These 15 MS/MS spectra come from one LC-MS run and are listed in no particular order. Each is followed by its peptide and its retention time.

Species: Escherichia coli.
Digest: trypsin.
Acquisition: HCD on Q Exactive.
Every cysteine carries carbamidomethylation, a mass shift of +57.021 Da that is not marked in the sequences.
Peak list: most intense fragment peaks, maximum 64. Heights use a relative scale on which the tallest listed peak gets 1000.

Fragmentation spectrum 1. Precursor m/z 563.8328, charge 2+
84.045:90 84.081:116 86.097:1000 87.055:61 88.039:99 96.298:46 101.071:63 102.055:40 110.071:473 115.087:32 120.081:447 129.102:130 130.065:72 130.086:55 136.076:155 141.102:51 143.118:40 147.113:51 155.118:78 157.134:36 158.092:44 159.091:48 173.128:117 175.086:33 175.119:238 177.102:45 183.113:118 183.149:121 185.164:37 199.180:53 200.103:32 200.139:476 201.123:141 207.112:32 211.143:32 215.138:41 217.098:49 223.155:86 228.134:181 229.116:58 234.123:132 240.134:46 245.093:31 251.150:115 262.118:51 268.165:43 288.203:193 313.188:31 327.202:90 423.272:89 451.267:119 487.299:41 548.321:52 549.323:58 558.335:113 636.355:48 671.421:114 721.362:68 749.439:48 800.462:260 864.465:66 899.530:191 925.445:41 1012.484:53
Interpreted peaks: [(175.12, "y(1)"), (487.30, "y(4)"), (558.34, "y(5)"), (671.42, "y(6)"), (800.46, "y(7)"), (899.53, "y(8)"), (228.13, "b(2)"), (327.20, "b(3)"), (158.09, "y(1)-NH3"), (87.06, "a(1)"), (200.14, "a(2)"), (313.19, "int(LAQ)"), (84.05, "E-H2O immonium"), (86.10, "L/I immonium"), (101.07, "Q immonium"), (102.06, "E immonium")]
Plausible peptides:
  NLVELAQLAR (98%)
Recorded at 58.5 min

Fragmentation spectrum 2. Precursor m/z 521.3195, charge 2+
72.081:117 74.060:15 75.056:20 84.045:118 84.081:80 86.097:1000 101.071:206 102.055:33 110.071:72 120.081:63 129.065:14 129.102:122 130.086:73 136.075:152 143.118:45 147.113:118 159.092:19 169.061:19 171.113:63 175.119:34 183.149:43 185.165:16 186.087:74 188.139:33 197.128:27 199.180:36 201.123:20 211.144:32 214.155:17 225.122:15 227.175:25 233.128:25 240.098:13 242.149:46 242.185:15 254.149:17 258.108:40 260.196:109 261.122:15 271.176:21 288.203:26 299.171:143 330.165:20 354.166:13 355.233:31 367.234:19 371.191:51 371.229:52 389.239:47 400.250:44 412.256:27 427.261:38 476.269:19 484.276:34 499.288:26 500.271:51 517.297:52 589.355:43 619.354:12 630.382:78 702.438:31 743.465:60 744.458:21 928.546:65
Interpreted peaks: [(147.11, "y(1)"), (260.20, "y(2)"), (389.24, "y(3)"), (517.30, "y(4)"), (630.38, "y(5)"), (743.47, "y(6)"), (928.55, "y(8)"), (171.11, "b(2)"), (299.17, "b(3)"), (412.26, "b(4)"), (129.10, "y(1)-H2O"), (130.09, "y(1)-NH3"), (242.19, "y(2)-H2O"), (371.23, "y(3)-H2O"), (499.29, "y(4)-H2O"), (500.27, "y(4)-NH3"), (427.26, "y(7)-H2O++"), (143.12, "a(2)"), (271.18, "a(3)"), (186.09, "int(GQ)"), (199.18, "int(LL-CO)"), (214.16, "int(QL-CO)"), (227.18, "int(LL)"), (240.10, "int(QE-H2O)"), (242.15, "int(QL)"), (258.11, "int(QE)"), (355.23, "int(QLL)"), (371.19, "int(LQE)"), (484.28, "int(LLQE)"), (84.05, "E-H2O immonium"), (84.08, "K-NH3 immonium"), (86.10, "L/I immonium"), (101.07, "Q immonium"), (102.06, "E immonium")]
Plausible peptides:
  IGQLLQELK (99%)
Recorded at 48.7 min

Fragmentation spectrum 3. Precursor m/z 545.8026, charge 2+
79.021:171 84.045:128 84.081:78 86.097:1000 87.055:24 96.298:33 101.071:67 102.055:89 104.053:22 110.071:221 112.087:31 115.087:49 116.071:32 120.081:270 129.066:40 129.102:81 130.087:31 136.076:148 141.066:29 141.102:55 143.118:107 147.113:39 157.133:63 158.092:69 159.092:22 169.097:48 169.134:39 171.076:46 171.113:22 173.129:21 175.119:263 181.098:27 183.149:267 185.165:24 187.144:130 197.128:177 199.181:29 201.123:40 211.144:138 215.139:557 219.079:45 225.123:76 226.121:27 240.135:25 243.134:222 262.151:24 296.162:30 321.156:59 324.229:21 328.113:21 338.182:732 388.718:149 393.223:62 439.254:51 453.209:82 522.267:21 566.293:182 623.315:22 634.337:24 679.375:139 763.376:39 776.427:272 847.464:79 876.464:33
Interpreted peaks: [(175.12, "y(1)"), (338.18, "y(2)"), (453.21, "y(3)"), (566.29, "y(4)"), (679.38, "y(5)"), (776.43, "y(6)"), (388.72, "y(6)++"), (847.46, "y(7)"), (243.13, "b(2)"), (158.09, "y(1)-NH3"), (321.16, "y(2)-NH3"), (225.12, "b(2)-H2O"), (296.16, "b(3)-H2O"), (102.06, "a(1)"), (215.14, "a(2)"), (141.10, "int(AP-CO)"), (169.10, "int(AP)"), (183.15, "int(PL-CO)"), (211.14, "int(PL)"), (324.23, "int(PLL)"), (439.25, "int(PLLD)"), (84.05, "E-H2O immonium"), (86.10, "L/I immonium"), (112.09, "R-NH3 immonium"), (136.08, "Y immonium")]
Plausible peptides:
  ELAPLLDYR isolated at M+1 (90%)
  TLIEQMLSR (5%)
More than one sequence is compatible with the scan.
Recorded at 57.4 min

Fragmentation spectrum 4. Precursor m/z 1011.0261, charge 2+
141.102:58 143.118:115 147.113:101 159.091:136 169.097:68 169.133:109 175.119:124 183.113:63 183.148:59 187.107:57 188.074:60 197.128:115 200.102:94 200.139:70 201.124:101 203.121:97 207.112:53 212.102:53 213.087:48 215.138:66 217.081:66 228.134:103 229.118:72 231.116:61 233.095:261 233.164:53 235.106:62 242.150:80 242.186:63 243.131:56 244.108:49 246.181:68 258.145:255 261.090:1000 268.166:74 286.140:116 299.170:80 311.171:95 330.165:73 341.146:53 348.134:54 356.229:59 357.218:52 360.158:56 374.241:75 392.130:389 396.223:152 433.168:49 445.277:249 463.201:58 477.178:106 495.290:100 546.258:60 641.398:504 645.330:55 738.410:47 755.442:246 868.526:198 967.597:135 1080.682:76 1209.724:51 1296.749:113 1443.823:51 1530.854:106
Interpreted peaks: [(147.11, "y(1)"), (246.18, "y(2)"), (374.24, "y(3)"), (445.28, "y(4)"), (641.40, "y(6)"), (755.44, "y(7)"), (868.53, "y(8)"), (967.60, "y(9)"), (1080.68, "y(10)"), (1209.72, "y(11)"), (1296.75, "y(12)"), (1443.82, "y(13)"), (1530.85, "y(14)"), (261.09, "b(2)"), (392.13, "b(3)"), (356.23, "y(3)-H2O"), (357.22, "y(3)-NH3"), (738.41, "y(7)-NH3"), (233.10, "a(2)"), (169.10, "int(VS-H2O)"), (169.13, "int(PV-CO)"), (187.11, "int(VS)"), (197.13, "int(PV)"), (200.10, "int(AQ)"), (200.14, "int(LN-CO)"), (203.12, "int(MV-CO)"), (207.11, "int(SF-CO)"), (212.10, "int(NP)"), (217.08, "int(SE)"), (228.13, "int(LN)"), (231.12, "int(MV)"), (235.11, "int(SF)"), (268.17, "int(PVA)"), (299.17, "int(VAQ)"), (311.17, "int(NPV)"), (330.17, "int(SEL)"), (360.16, "int(EMV)"), (396.22, "int(PVAQ)"), (495.29, "int(PVAQV)")]
Plausible peptides:
  MEMVSFSELVLNPVAQVK (99%)
Recorded at 78.1 min

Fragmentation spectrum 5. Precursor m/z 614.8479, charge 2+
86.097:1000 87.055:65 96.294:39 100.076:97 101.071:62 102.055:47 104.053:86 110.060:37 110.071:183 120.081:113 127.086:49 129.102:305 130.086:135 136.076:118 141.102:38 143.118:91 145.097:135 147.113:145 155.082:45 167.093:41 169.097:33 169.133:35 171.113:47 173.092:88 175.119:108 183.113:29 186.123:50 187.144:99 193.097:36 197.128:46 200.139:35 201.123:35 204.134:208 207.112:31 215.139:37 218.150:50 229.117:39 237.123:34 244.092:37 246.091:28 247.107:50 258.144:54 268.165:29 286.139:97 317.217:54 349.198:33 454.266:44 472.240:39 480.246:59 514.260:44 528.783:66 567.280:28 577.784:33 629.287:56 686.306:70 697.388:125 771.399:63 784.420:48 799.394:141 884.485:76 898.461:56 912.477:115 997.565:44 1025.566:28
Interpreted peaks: [(147.11, "y(1)"), (204.13, "y(2)"), (317.22, "y(3)"), (514.26, "b(4)"), (629.29, "b(5)"), (686.31, "b(6)"), (799.39, "b(7)"), (912.48, "b(8)"), (1025.57, "b(9)"), (129.10, "y(1)-H2O"), (130.09, "y(1)-NH3"), (186.12, "y(2)-H2O"), (771.40, "a(7)"), (884.49, "a(8)"), (997.57, "a(9)"), (286.14, "int(DGI)"), (86.10, "L/I immonium"), (102.06, "E immonium")]
Plausible peptides:
  RLEDDGILIGK (99%)
Recorded at 37.5 min

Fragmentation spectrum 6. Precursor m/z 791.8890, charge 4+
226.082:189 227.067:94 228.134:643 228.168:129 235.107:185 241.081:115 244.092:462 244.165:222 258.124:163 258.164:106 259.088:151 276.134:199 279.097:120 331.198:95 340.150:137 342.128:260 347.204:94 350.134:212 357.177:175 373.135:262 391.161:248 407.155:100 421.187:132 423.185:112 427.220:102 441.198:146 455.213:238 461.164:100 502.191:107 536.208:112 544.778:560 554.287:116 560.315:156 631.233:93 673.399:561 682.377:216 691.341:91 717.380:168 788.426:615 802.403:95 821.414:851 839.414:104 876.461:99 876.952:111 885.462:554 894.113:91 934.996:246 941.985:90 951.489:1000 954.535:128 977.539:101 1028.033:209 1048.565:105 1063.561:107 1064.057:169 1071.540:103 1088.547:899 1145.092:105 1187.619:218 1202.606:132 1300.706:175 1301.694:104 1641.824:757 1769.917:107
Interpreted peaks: [(347.20, "y(3)"), (560.32, "y(5)"), (673.40, "y(6)"), (788.43, "y(7)"), (951.49, "y(8)"), (1088.55, "y(9)"), (544.78, "y(9)++"), (1187.62, "y(10)"), (1300.71, "y(11)"), (1641.82, "y(14)"), (821.41, "y(14)++"), (1769.92, "y(15)"), (885.46, "y(15)++"), (935.00, "y(16)++"), (1028.03, "y(17)++"), (1063.56, "y(18)++"), (1145.09, "y(19)++"), (1202.61, "y(20)++"), (228.13, "b(2)"), (357.18, "b(3)"), (876.46, "y(15)-H2O++"), (876.95, "y(15)-NH3++"), (340.15, "b(3)-NH3"), (226.08, "int(NE-H2O)"), (228.17, "int(VK)"), (235.11, "int(YA)"), (244.09, "int(NE)"), (258.12, "int(AW)"), (276.13, "int(FQ)"), (279.10, "int(DY)"), (342.13, "int(PED)"), (350.13, "int(DYA)"), (373.14, "int(NEE)"), (391.16, "int(FQD)"), (407.16, "int(QDY)"), (421.19, "int(YAW)"), (455.21, "int(PEDL)"), (691.34, "int(PEDLVH)"), (1064.06, "y(18)++ 13C")]
Plausible peptides:
  INEEFQDYAWVKPEDLVHYDLNVATR (99%)
Recorded at 74.4 min

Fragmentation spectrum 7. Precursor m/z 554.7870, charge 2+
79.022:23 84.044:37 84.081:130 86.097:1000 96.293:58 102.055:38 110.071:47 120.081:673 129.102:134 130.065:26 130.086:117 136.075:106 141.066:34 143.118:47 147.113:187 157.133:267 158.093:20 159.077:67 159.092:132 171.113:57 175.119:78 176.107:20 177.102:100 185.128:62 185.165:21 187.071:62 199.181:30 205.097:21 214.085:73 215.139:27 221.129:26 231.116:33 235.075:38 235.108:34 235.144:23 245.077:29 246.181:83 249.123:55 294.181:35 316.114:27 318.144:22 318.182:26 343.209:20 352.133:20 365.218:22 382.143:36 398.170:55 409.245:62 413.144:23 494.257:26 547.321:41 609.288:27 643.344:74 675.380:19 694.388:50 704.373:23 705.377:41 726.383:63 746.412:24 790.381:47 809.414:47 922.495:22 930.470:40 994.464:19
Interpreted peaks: [(175.12, "y(1)"), (547.32, "y(5)"), (694.39, "y(6)"), (809.41, "y(7)"), (922.50, "y(8)"), (187.07, "b(2)"), (158.09, "y(1)-NH3"), (159.08, "a(2)"), (221.13, "int(FT-CO)"), (249.12, "int(FT)"), (84.04, "E-H2O immonium"), (86.10, "L/I immonium"), (102.06, "E immonium"), (120.08, "F immonium")]
Plausible peptides:
  GELDFTASLR (85%)
  LGFM[Oxidation]SFYVK isolated at M+1 (10%)
More than one sequence is compatible with the scan.
Recorded at 54.3 min

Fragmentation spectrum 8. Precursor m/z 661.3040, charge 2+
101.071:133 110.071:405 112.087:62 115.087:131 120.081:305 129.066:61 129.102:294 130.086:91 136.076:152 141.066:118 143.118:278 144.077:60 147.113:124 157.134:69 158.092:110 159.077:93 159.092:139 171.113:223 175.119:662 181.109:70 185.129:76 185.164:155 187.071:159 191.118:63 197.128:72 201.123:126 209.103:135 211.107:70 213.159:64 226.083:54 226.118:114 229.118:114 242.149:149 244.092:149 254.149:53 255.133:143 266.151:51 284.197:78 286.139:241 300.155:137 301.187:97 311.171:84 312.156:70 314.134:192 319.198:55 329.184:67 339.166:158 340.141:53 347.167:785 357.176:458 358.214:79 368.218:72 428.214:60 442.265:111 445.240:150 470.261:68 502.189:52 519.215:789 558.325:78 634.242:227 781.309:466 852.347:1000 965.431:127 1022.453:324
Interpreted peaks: [(175.12, "y(1)"), (347.17, "y(3)"), (519.22, "y(5)"), (634.24, "y(6)"), (781.31, "y(7)"), (852.35, "y(8)"), (965.43, "y(9)"), (1022.45, "y(10)"), (187.07, "b(2)"), (300.16, "b(3)"), (357.18, "b(4)"), (470.26, "b(5)"), (158.09, "y(1)-NH3"), (502.19, "y(5)-NH3"), (339.17, "b(4)-H2O"), (159.08, "a(2)"), (329.18, "a(4)"), (442.27, "a(5)"), (143.12, "int(LG-CO)"), (157.13, "int(IA-CO)"), (171.11, "int(LG)"), (185.13, "int(IA)"), (201.12, "int(DL-CO)"), (229.12, "int(DL)"), (242.15, "int(GIA)"), (284.20, "int(LGI)"), (286.14, "int(DLG)"), (112.09, "R-NH3 immonium"), (120.08, "F immonium")]
Plausible peptides:
  ADLGIAFDGDGDR (99%)
Recorded at 51.7 min

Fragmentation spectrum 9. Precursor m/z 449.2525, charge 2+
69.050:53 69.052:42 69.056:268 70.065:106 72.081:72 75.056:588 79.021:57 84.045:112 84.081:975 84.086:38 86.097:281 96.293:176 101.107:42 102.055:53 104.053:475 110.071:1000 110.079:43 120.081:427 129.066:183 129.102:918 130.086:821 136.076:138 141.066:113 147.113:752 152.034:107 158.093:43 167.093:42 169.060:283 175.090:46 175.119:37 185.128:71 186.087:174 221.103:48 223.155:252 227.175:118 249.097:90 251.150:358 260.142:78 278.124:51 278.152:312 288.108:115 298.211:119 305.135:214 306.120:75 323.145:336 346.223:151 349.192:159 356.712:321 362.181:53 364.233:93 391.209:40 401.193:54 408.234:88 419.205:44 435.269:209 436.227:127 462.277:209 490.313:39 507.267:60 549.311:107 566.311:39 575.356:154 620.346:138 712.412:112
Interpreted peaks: [(147.11, "y(1)"), (278.15, "y(2)"), (349.19, "y(3)"), (462.28, "y(4)"), (575.36, "y(5)"), (712.41, "y(6)"), (356.71, "y(6)++"), (186.09, "b(2)"), (323.15, "b(3)"), (436.23, "b(4)"), (549.31, "b(5)"), (620.35, "b(6)"), (129.10, "y(1)-H2O"), (130.09, "y(1)-NH3"), (260.14, "y(2)-H2O"), (169.06, "b(2)-NH3"), (305.14, "b(3)-H2O"), (306.12, "b(3)-NH3"), (419.21, "b(4)-NH3"), (158.09, "a(2)"), (408.23, "a(4)"), (185.13, "int(LA)"), (223.16, "int(HL-CO)"), (227.18, "int(LL)"), (251.15, "int(HL)"), (298.21, "int(LLA)"), (364.23, "int(HLL)"), (435.27, "int(HLLA)"), (84.05, "Q-NH3 immonium"), (84.08, "K-NH3 immonium"), (86.10, "L/I immonium"), (101.11, "K immonium"), (104.05, "M immonium"), (110.07, "H immonium")]
Plausible peptides:
  GQHLLAMK (99%)
Recorded at 23.4 min

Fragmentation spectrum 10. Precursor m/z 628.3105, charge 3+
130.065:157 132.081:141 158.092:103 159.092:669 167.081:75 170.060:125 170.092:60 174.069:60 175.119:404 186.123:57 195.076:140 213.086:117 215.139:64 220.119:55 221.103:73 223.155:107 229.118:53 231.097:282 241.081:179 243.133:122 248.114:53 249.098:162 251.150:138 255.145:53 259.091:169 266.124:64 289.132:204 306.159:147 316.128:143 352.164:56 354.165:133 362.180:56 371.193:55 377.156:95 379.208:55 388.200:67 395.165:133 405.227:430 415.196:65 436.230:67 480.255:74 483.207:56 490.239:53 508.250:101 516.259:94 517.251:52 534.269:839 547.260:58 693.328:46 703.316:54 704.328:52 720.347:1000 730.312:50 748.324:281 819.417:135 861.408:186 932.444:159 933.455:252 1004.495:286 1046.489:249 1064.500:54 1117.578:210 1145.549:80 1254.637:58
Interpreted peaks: [(175.12, "y(1)"), (306.16, "y(2)"), (405.23, "y(3)"), (534.27, "y(4)"), (720.35, "y(5)"), (819.42, "y(6)"), (933.46, "y(7)"), (1004.50, "y(8)"), (1117.58, "y(9)"), (1254.64, "y(10)"), (259.09, "b(2)"), (1064.50, "b(9)"), (158.09, "y(1)-NH3"), (289.13, "y(2)-NH3"), (388.20, "y(3)-NH3"), (516.26, "y(4)-H2O"), (703.32, "y(5)-NH3"), (352.16, "y(5)-NH3++"), (241.08, "b(2)-H2O"), (354.17, "b(3)-H2O"), (483.21, "b(4)-H2O"), (748.32, "b(6)-H2O"), (861.41, "b(7)-H2O"), (932.44, "b(8)-H2O"), (1046.49, "b(9)-H2O"), (1145.55, "b(10)-H2O"), (231.10, "a(2)"), (215.14, "int(EL-CO)"), (223.16, "int(HL-CO)"), (229.12, "int(EV)"), (243.13, "int(EL)"), (251.15, "int(HL)"), (266.12, "int(QH)"), (316.13, "int(WE)"), (371.19, "int(LEQ)"), (377.16, "int(EQH-H2O)"), (379.21, "int(QHL)"), (395.17, "int(EQH)"), (415.20, "int(VWE)"), (436.23, "int(HLAN)"), (508.25, "int(LEQH)"), (159.09, "W immonium")]
Plausible peptides:
  EELEQHLANVWEVMR (99%)
Recorded at 65.8 min

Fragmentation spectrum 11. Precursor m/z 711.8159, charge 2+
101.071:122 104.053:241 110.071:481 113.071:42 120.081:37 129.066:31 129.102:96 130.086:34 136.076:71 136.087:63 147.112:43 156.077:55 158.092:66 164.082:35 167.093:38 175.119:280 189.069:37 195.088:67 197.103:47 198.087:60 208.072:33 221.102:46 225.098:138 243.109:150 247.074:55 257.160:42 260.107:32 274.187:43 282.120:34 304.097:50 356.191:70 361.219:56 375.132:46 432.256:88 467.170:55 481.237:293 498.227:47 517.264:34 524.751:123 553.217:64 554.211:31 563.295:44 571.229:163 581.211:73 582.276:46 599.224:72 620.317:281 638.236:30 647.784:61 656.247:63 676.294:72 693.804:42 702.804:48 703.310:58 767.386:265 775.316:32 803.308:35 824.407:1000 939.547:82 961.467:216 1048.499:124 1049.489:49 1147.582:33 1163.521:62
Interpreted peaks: [(175.12, "y(1)"), (274.19, "y(2)"), (361.22, "y(3)"), (432.26, "y(4)"), (563.30, "y(5)"), (620.32, "y(6)"), (767.39, "y(7)"), (824.41, "y(8)"), (961.47, "y(9)"), (481.24, "y(9)++"), (1048.50, "y(10)"), (524.75, "y(10)++"), (1163.52, "y(11)"), (647.78, "y(12)++"), (676.29, "y(13)++"), (129.07, "b(2)"), (260.11, "b(3)"), (375.13, "b(4)"), (599.22, "b(6)"), (656.25, "b(7)"), (803.31, "b(8)"), (158.09, "y(1)-NH3"), (257.16, "y(2)-NH3"), (581.21, "b(6)-H2O"), (638.24, "b(7)-H2O"), (101.07, "a(2)"), (571.23, "a(6)"), (775.32, "a(8)"), (702.80, "parent-H2O++"), (703.31, "parent-NH3++"), (167.09, "int(HG-CO)"), (189.07, "int(GM)"), (195.09, "int(HG)"), (197.10, "int(SH-CO)"), (225.10, "int(SH)"), (247.07, "int(MD)"), (282.12, "int(SHG)"), (304.10, "int(GMD)"), (104.05, "M immonium"), (110.07, "H immonium"), (120.08, "F immonium")]
Plausible peptides:
  AGMDSHGFGMASVR (99%)
Recorded at 32.7 min

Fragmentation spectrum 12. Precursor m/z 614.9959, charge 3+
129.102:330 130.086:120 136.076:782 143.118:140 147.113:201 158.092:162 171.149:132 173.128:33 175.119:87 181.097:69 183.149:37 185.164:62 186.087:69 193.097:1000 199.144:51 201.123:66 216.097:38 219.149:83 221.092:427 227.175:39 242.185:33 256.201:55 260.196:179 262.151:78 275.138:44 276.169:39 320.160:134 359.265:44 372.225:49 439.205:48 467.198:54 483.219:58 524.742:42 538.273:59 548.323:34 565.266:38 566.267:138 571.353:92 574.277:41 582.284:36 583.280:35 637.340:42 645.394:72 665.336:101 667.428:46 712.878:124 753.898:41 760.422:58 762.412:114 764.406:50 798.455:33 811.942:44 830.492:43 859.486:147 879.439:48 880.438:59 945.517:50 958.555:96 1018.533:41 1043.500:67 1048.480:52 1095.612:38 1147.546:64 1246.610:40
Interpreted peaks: [(147.11, "y(1)"), (260.20, "y(2)"), (359.27, "y(3)"), (645.39, "y(6)"), (760.42, "y(7)"), (859.49, "y(8)"), (958.56, "y(9)"), (1095.61, "y(10)"), (712.88, "y(13)++"), (762.41, "y(14)++"), (811.94, "y(15)++"), (221.09, "b(2)"), (320.16, "b(3)"), (129.10, "y(1)-H2O"), (130.09, "y(1)-NH3"), (242.19, "y(2)-H2O"), (753.90, "y(14)-NH3++"), (193.10, "a(2)"), (158.09, "int(NA-CO)"), (171.15, "int(VV-CO)"), (173.13, "int(VT-CO)"), (186.09, "int(NA)"), (199.14, "int(VV)"), (201.12, "int(VT)"), (216.10, "int(TN)"), (467.20, "int(TNNH)"), (136.08, "Y immonium")]
Plausible peptides:
  GYVVTNNHVVDNATVIK (99%)
Recorded at 36.9 min

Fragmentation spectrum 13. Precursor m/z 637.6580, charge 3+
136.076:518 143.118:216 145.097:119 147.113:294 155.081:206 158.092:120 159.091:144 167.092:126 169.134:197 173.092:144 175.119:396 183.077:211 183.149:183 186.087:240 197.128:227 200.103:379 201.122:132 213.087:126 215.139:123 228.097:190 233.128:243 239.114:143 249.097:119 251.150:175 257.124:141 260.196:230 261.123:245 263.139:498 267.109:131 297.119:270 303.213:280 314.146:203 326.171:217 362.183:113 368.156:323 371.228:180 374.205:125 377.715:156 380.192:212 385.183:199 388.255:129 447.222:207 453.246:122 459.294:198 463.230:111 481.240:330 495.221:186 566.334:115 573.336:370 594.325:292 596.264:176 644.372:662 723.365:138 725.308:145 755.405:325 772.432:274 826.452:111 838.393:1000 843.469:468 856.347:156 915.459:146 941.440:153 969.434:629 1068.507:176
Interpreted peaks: [(147.11, "y(1)"), (260.20, "y(2)"), (388.26, "y(3)"), (459.29, "y(4)"), (573.34, "y(5)"), (644.37, "y(6)"), (772.43, "y(7)"), (843.47, "y(8)"), (481.24, "b(4)"), (594.33, "b(5)"), (723.37, "b(6)"), (362.18, "b(6)++"), (838.39, "b(7)"), (969.43, "b(8)"), (1068.51, "b(9)"), (371.23, "y(3)-NH3"), (755.41, "y(7)-NH3"), (326.17, "b(3)-H2O"), (463.23, "b(4)-H2O"), (215.14, "a(2)"), (453.25, "a(4)"), (941.44, "a(8)"), (158.09, "int(AN-CO)"), (186.09, "int(AN)"), (200.10, "int(AQ)"), (239.11, "int(TH)"), (251.15, "int(HL)"), (257.12, "int(ANA)"), (314.15, "int(QAN)"), (368.16, "int(ETH)"), (380.19, "int(HLE)"), (385.18, "int(AQAN)"), (495.22, "int(HLED)")]
Plausible peptides:
  IETHLEDMVAQANAQLK (98%)
Recorded at 55.5 min

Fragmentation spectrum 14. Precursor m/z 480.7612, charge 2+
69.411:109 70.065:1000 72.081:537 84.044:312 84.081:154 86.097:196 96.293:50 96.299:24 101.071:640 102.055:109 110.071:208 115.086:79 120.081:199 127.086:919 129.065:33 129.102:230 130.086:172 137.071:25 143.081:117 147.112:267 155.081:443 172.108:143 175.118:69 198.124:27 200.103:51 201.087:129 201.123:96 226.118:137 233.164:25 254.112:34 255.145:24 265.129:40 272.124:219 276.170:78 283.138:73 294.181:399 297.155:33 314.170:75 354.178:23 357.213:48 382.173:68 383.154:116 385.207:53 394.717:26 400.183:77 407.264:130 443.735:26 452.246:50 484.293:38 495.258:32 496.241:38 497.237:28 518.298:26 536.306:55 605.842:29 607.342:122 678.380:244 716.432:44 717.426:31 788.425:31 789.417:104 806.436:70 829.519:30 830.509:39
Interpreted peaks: [(147.11, "y(1)"), (294.18, "y(2)"), (407.26, "y(3)"), (536.31, "y(4)"), (607.34, "y(5)"), (678.38, "y(6)"), (806.44, "y(7)"), (452.25, "y(8)++"), (155.08, "b(2)"), (283.14, "b(3)"), (354.18, "b(4)"), (129.10, "y(1)-H2O"), (130.09, "y(1)-NH3"), (276.17, "y(2)-H2O"), (518.30, "y(4)-H2O"), (788.43, "y(7)-H2O"), (789.42, "y(7)-NH3"), (394.72, "y(7)-H2O++"), (443.74, "y(8)-NH3++"), (137.07, "b(2)-H2O"), (265.13, "b(3)-H2O"), (127.09, "a(2)"), (255.15, "a(3)"), (115.09, "int(AA-CO)"), (143.08, "int(AA)"), (172.11, "int(QA-CO)"), (198.12, "int(PQ-CO)"), (200.10, "int(QA)"), (201.09, "int(AE)"), (226.12, "int(PQ)"), (254.11, "int(AAE-H2O)"), (272.12, "int(AAE)"), (297.16, "int(PQA)"), (314.17, "int(AEI)"), (385.21, "int(AAEI)"), (400.18, "int(QAAE)"), (497.24, "int(PQAAE)"), (70.07, "P immonium"), (84.04, "E-H2O immonium"), (84.08, "K-NH3 immonium"), (86.10, "L/I immonium"), (101.07, "Q immonium"), (102.06, "E immonium"), (120.08, "F immonium")]
Plausible peptides:
  GPQAAEIFK (99%)
Recorded at 31.9 min

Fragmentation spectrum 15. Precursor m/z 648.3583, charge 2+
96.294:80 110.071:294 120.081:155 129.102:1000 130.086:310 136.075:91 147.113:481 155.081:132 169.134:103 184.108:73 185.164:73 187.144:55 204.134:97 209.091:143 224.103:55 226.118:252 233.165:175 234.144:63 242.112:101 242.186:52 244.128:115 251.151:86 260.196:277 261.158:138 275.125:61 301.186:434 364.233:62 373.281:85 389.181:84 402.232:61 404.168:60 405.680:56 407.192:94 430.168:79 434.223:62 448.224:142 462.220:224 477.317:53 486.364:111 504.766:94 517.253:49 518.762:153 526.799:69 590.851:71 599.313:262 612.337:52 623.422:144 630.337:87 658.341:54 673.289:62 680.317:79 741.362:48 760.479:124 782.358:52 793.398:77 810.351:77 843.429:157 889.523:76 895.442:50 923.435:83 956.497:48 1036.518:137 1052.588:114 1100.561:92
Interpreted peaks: [(147.11, "y(1)"), (260.20, "y(2)"), (373.28, "y(3)"), (486.36, "y(4)"), (623.42, "y(5)"), (760.48, "y(6)"), (889.52, "y(7)"), (1052.59, "y(8)"), (526.80, "y(8)++"), (244.13, "b(2)"), (407.19, "b(3)"), (673.29, "b(5)"), (810.35, "b(6)"), (405.68, "b(6)++"), (923.44, "b(7)"), (462.22, "b(7)++"), (1036.52, "b(8)"), (518.76, "b(8)++"), (129.10, "y(1)-H2O"), (130.09, "y(1)-NH3"), (242.19, "y(2)-H2O"), (226.12, "b(2)-H2O"), (389.18, "b(3)-H2O"), (782.36, "a(6)"), (895.44, "a(7)"), (251.15, "int(HL)"), (275.13, "int(HH)"), (364.23, "int(HLL)"), (404.17, "int(EHH)"), (430.17, "int(YEH)"), (477.32, "int(HLLL)"), (517.25, "int(EHHL)"), (110.07, "H immonium"), (136.08, "Y immonium")]
Plausible peptides:
  DKYEHHLLLK (99%)
Recorded at 23.3 min